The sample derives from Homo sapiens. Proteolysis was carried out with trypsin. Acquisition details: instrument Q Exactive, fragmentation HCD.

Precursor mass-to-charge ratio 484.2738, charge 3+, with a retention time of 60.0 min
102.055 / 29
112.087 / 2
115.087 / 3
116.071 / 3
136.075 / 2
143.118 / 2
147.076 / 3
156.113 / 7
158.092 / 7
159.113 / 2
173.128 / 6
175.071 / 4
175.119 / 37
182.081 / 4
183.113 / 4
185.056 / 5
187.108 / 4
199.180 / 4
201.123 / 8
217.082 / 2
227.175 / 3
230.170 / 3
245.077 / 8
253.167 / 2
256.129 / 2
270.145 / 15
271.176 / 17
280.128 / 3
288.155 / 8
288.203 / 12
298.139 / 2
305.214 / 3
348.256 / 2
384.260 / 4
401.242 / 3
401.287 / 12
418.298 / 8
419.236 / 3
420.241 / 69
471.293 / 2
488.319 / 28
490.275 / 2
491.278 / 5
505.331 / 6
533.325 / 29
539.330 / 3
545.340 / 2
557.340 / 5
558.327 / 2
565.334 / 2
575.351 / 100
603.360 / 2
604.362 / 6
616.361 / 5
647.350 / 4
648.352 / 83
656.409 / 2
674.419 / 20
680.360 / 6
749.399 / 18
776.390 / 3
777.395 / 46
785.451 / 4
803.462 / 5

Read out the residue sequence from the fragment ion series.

Precursor m/z 484.2738, charge 3+, neutral mass 1449.800 Da.

From a start of water plus a proton (19.018), the y ions read from the C-terminal end:
y1 175.119: +156.101 = R
y2 288.203: +113.084 = L/I
y3 401.287: +113.084 = L/I
y4 488.319: +87.032 = S
y5 575.351: +87.032 = S
y6 674.419: +99.068 = V
y7 803.462: +129.043 = E
From the final y ion to the full peptide (MH+): 647.34 = an open gap

b series from the N-terminal end, starting value H+ (1.007):
b1 420.241: +419.234 = D with the terminal +304.21
b2 533.325: +113.084 = L/I
b3 648.352: +115.027 = D
b4 777.395: +129.043 = E

The peptide matched here is [TMTpro]-DIDEVSSLLR; its mass is calculated as 1449.800 Da. These steps cannot tell L from I.

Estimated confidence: 99%
Peak labels:
ion	m/z
y1 +R	175.119
y2 +L	288.203
y3 +L	401.287
y4 +S	488.319
y5 +S	575.351
y6 +V	674.419
y7 +E	803.462
b1 +[TMTpro]-D	420.241
b2 +I	533.325
b3 +D	648.352
b4 +E	777.395
y1-NH3	158.092
y2-NH3	271.176
y3-NH3	384.260
y4-NH3	471.293
y5-H2O	557.340
y5-NH3	558.327
y6-H2O	656.409
y7-H2O	785.451
a2	505.331
a4	749.399
internal SS-CO	147.076
internal VS-CO	159.113
internal SL-CO	173.128
internal SS	175.071
internal SL-H2O	183.113
internal VS	187.108
internal LL-CO	199.180
internal SL	201.123
internal DE-CO	217.082
internal LL	227.175
internal DE	245.077
internal SSL-H2O	270.145
internal SSL	288.155
internal SSLL	401.242
imm(E)	102.055
imm(R-NH3)	112.087
whole tag	305.214